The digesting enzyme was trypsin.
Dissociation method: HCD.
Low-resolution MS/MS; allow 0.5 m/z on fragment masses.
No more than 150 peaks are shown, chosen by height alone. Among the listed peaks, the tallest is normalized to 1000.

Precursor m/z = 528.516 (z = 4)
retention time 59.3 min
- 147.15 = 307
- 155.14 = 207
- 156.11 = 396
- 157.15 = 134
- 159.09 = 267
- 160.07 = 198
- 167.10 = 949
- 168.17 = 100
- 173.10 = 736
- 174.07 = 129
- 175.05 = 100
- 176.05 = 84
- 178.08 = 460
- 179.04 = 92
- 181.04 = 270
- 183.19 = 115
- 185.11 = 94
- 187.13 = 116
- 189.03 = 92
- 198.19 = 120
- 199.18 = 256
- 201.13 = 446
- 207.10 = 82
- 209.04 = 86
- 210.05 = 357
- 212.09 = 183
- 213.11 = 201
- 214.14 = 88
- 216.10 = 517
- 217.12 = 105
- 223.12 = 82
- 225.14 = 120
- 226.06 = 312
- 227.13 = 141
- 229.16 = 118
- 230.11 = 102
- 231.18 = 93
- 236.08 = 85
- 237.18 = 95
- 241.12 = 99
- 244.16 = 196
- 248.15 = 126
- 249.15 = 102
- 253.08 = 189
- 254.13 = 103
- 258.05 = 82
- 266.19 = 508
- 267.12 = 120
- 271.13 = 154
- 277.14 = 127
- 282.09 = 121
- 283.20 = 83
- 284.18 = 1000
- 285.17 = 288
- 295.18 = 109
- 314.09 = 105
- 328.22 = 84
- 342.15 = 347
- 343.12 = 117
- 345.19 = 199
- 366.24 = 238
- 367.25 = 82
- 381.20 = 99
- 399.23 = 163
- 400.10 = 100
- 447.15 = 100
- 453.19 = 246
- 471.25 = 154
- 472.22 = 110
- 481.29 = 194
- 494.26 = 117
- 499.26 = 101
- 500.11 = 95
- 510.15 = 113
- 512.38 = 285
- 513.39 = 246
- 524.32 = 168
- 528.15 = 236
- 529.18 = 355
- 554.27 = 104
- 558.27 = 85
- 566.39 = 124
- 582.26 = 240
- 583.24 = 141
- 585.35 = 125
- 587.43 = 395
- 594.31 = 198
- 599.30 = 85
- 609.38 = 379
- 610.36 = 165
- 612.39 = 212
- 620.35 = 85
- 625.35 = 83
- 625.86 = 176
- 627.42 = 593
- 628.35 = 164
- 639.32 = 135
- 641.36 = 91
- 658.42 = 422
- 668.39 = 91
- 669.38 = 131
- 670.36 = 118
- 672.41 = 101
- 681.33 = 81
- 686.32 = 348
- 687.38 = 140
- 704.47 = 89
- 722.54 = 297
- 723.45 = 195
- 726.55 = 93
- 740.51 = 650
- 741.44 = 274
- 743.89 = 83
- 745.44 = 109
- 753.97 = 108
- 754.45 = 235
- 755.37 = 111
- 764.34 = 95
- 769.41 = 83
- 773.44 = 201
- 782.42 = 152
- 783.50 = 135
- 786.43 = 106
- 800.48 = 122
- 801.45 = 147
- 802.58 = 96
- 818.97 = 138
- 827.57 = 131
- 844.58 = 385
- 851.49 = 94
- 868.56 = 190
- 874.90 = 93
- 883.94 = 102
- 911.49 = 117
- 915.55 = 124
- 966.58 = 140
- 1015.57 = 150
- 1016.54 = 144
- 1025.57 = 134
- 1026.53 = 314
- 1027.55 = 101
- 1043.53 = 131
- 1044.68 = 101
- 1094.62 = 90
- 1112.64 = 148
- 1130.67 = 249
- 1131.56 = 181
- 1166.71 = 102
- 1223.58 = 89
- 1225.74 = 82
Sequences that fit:
  LSQEFH[+57.0215]SLEDKLDLDHK - very low
  LSQEFHSLE[+57.0215]DKLDLDHK - very low
  LSQEFHSLED[+57.0215]KLDLDHK - very low
Peaks accounted for (first sequence):
147.15 y1
284.18 y2
399.23 y3
512.38 y4
627.42 y5
740.51 y6
868.56 y7
1112.64 y9
1225.74 y10
753.97 y12++
827.57 y13++
201.13 b2
686.32 b11++
800.48 b13++
266.19 y2-H2O
587.43 b5-H2O
173.10 a2
628.35 y5 M+1
741.44 y6 M+1